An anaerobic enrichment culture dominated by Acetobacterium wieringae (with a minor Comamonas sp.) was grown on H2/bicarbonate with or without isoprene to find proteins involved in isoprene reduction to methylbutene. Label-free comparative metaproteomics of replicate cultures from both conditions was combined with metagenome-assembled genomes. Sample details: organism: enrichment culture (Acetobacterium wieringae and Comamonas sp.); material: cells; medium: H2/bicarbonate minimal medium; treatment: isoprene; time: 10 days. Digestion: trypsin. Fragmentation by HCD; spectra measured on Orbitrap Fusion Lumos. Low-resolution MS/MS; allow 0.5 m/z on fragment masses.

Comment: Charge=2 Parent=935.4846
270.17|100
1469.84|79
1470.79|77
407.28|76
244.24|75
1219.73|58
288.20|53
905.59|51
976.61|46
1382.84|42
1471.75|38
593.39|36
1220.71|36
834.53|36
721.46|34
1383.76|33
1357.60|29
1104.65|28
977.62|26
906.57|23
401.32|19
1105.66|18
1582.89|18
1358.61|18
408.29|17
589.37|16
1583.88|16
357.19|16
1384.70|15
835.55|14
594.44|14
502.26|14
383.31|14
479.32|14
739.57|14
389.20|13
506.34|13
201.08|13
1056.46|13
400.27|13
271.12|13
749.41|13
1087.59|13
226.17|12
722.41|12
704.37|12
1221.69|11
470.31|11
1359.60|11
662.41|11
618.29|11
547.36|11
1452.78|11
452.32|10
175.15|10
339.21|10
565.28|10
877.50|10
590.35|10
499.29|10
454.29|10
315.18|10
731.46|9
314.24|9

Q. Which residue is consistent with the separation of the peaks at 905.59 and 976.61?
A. The observed gap, 71.02, agrees with the residue mass of alanine (A), 71.04.

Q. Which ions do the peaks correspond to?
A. y2 +PK 244.24, y3 +Y 407.28, y4 +V 506.34, y5 +S 593.39, y6 +Q 721.46, y7 +L 834.53, y8 +A 905.59, y9 +A 976.61, y10 +Q 1104.65, y11 +D 1219.73, y12 +Y 1382.84, y13 +S 1469.84, y14 +L 1582.89, b2 +SS 175.15, b3 +I 288.20, b4 +L 401.32, y2-18 226.17, y3-18 389.20, y6-17 704.37, y13-17 1452.78, b3-18 270.17, b4-18 383.31, b5-18 470.31, b7-17 749.41, b8-17 877.50, y3+i 408.29, y5+i 594.44, y6+i 722.41, y7+i 835.55, y8+i 906.57, y9+i 977.62, y10+i 1105.66, y11+i 1220.71, y12+i 1383.76, y13+i 1470.79, y14+i 1583.88

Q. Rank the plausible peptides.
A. SSILSYDQAALQSVYPK [0.99]

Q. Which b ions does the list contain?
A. b2, b3 and b4.

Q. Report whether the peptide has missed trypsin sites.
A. The peptide contains none.